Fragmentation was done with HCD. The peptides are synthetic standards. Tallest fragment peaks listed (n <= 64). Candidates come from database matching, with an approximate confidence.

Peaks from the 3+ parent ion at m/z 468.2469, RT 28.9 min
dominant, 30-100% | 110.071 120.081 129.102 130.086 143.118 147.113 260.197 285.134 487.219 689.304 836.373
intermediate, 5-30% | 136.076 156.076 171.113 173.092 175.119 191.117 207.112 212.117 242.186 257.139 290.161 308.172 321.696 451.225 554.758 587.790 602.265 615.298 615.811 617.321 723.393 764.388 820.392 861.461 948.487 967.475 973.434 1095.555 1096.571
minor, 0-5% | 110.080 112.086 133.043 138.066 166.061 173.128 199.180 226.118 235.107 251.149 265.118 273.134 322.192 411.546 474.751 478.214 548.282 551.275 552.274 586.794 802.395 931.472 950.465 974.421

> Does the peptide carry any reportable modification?
Yes, namely carbamidomethylation on C6.

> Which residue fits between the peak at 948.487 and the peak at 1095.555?
For a gap of 147.068, the match is phenylalanine (F), with residue mass 147.068.

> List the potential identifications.
GIHFSC(cam)IRGDLK, 99%

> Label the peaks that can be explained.
110.071 is imm. H | 129.102 is y1-H2O | 120.081 is imm. F | 147.113 is y1 | 143.118 is a2 | 130.086 is y1-NH3 | 285.134 is int HF | 260.197 is y2 | 257.139 is int HF-CO | 290.161 is b3-H2O | 308.172 is b3 | 948.487 is y8 | 207.112 is int FS-CO | 171.113 is b2 | 1095.555 is y9 | 242.186 is y2-H2O | 861.461 is y7 | 474.751 is y8++ | 548.282 is y9++ | 133.043 is imm. C(cam) | 411.546 is y10+++ | 251.149 is int IH | 112.086 is imm. R-NH3 | 931.472 is y8-NH3 | 235.107 is int FS